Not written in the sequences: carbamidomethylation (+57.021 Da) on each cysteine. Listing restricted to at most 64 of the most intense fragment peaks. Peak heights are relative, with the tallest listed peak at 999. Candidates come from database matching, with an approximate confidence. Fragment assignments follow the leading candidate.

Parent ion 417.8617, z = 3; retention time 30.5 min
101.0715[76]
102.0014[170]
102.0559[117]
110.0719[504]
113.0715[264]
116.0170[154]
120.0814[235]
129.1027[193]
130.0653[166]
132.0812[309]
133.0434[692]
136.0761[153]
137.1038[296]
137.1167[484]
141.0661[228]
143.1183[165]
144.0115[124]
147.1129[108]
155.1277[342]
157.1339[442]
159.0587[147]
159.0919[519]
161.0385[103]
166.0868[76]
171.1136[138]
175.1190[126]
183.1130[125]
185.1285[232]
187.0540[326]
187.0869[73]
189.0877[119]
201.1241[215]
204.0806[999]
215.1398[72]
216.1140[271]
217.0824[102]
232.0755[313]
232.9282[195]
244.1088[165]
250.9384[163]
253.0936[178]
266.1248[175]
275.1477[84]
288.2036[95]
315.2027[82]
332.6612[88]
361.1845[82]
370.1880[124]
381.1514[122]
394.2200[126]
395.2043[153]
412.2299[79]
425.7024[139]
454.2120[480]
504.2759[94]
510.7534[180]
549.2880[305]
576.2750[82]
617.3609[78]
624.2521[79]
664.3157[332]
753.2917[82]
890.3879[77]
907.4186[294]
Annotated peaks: 155.1277 y1 +K(+8) | 412.2299 y3 +QE | 549.2880 y4 +H | 275.1477 y4++ | 664.3157 y5 +D | 332.6612 y5++ | 425.7024 y6++ +W | 907.4186 y7 +G | 454.2120 y7++ | 510.7534 y8++ +L | 232.0755 b2 +CA | 137.1167 y1-H2O | 394.2200 y3-H2O | 395.2043 y3-NH3 | 890.3879 y7-NH3 | 133.0434 a1 | 204.0806 a2 | 143.1183 internal LG-CO | 157.1339 internal AL-CO | 171.1136 internal LG | 185.1285 internal AL | 216.1140 internal GW-CO | 244.1088 internal GW | 253.0936 internal DH | 266.1248 internal HQ | 381.1514 internal DHQ | 101.0715 imm(Q) | 102.0559 imm(E) | 110.0719 imm(H) | 159.0919 imm(W)
Leading candidate: CALGWDHQEK(+8) [99%]
Elemental formula: C47[13C]6H78N14[15N]2O17S | Theoretical neutral mass: 1250.5594 Da | Stretches of unproven order: C1-A2, Q8-E9

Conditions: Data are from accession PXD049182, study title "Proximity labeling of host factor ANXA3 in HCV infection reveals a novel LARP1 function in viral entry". Recorded for this sample: organism: Homo sapiens; hepatitis C virus; strain: Huh7.5; material: cell lysate streptavidin pull-down; extract: biotinylated proteins, streptavidin enrichment, in-gel trypsin digest. The protein sample was treated with trypsin for digestion. Which instrument and fragmentation? Q Exactive and HCD.